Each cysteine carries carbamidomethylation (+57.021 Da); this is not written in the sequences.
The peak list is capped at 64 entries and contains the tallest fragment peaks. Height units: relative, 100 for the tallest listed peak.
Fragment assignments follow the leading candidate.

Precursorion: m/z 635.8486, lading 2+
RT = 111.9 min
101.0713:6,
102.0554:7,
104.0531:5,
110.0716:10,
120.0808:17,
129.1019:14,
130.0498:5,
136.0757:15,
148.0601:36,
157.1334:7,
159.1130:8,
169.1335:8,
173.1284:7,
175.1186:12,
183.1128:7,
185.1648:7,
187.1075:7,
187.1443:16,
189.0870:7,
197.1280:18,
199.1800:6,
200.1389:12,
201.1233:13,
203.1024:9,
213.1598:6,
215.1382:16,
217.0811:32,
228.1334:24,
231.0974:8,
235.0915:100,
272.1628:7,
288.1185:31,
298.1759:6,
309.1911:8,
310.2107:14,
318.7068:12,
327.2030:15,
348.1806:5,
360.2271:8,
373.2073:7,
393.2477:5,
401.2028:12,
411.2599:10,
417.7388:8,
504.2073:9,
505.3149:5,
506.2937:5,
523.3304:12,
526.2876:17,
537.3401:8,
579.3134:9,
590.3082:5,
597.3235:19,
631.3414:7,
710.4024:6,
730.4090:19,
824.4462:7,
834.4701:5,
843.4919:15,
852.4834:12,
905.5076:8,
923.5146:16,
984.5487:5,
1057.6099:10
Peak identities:
* 148.0601 = y1
* 235.0915 = y2
* 348.1806 = y3
* 228.1334 = b2
* 327.2030 = b3
* 523.3304 = b5
* 852.4834 = b8
* 923.5146 = b9
* 130.0498 = y1-H2O
* 217.0811 = y2-H2O
* 401.2028 = y4-H2O
* 309.1911 = b3-H2O
* 505.3149 = b5-H2O
* 506.2937 = b5-NH3
* 834.4701 = b8-H2O
* 905.5076 = b9-H2O
* 101.0713 = a1
* 200.1389 = a2
* 169.1335 = internal VP-CO
* 173.1284 = internal IS-CO
* 183.1128 = internal IS-H2O
* 185.1648 = internal VL-CO
* 187.1443 = internal LT-CO
* 197.1280 = internal VP
* 201.1233 = internal IS
* 213.1598 = internal VL
* 215.1382 = internal LT
* 272.1628 = internal AIS
* 288.1185 = internal TDA
* 310.2107 = internal PVL
* 411.2599 = internal PVLT
* 526.2876 = internal PVLTD
* 597.3235 = internal PVLTDA
* 102.0554 = imm E
Best match: QVVPVLTDAISE (99%)
Modified residues: none
Calculated mass: 1269.6816 Da
Bond coverage: 7 of 11
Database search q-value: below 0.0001
Source protein: Probable manganese-dependent inorganic pyrophosphatase (ppaC, A0ABM5M2X3)
Species: Bacillus atrophaeus
Order taken from the database: Q1-V2, P4-V5, L6-D8

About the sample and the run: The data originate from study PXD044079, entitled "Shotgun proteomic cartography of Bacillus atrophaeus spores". The sample comes from Bacillus atrophaeus ATCC 9372. Recorded for this sample: strain: ATCC 9372; material: spores; extract: SDS-PAGE single band, trypsin digest. Digestion protease: trypsin. What were the spectra measured on? Q Exactive HF.